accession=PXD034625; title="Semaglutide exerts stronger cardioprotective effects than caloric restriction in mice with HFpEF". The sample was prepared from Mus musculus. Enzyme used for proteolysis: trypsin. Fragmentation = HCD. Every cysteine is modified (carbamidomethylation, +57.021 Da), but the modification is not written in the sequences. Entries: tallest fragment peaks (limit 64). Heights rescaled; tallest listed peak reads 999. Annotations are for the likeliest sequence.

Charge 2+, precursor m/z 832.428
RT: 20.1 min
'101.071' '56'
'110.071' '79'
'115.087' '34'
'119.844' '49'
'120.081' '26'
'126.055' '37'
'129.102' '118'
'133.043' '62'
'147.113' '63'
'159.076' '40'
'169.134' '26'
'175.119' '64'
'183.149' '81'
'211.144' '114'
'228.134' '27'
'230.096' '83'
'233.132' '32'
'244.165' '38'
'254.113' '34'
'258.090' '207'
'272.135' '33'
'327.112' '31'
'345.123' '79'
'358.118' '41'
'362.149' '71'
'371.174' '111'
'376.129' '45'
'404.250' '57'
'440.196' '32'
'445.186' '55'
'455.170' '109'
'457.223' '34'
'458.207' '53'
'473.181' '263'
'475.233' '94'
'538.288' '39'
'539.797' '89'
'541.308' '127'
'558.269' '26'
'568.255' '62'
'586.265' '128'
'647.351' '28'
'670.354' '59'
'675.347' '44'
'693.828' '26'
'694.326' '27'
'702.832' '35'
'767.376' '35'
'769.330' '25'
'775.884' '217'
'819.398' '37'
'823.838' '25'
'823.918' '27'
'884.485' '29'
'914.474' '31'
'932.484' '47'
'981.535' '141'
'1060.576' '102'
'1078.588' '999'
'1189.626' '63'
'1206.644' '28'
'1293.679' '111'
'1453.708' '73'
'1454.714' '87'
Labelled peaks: y1 (147.113); y4 (404.250); y5 (541.308); y6 (670.354); y8 (884.485); y9 (981.535); y10 (1078.588); y10++ (539.797); y11 (1206.644); y12 (1293.679); y13 (1453.708); y14++ (775.884); b2 (211.144); b3 (371.174); b4 (458.207); b5 (586.265); b13++ (702.832); y1-H2O (129.102); y10-H2O (1060.576); y11-NH3 (1189.626); y14-NH3++ (767.376); b4-H2O (440.196); b5-H2O (568.255); b13-H2O++ (693.828); a2 (183.149); a5 (558.269); precursor-NH3++ (823.918); int(PC-CO) (230.096); int(PC) (258.090); int(PCS-H2O) (327.112); int(PCS) (345.123); int(CSQ-H2O) (358.118); int(CSQ) (376.129); int(PCSQ) (473.181); int(PPTIE) (538.288); int(PPTIEH) (675.347); imm Q (101.071); imm H (110.071); imm C(cam) (133.043); b13-H2O++ 13C (694.326); y13 13C (1454.714)
Candidates:
1. IPCSQPPTIEHGSIK, 99%
Mods: only the fixed ones
Elemental formula: C72H118N20O23S
Calculated mass: 1662.8399 Da
Backbone bonds with an ion: 12 of 14
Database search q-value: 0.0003
Order taken from the database: T8-I9, G12-S13